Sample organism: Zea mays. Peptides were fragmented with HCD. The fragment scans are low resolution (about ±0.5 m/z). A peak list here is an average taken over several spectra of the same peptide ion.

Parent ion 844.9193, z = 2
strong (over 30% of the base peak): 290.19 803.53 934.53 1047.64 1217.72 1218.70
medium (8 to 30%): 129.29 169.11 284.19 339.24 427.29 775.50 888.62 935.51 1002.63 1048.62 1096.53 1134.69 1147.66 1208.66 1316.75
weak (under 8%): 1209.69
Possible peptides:
1. ADEGVAVLMLVWDDR 90%
Molecular formula: C74H117N19O24S | Residues the ladder does not order: A1-G4, A6-V7, L10-D13, D14-R15
Assignments:
1217.72  y10
1047.64  y8
934.53  y7
290.19  y2
1218.70  y10 isotope
803.53  y6
1048.62  y8 isotope
935.51  y7 isotope
169.11  b2-H2O
1316.75  y11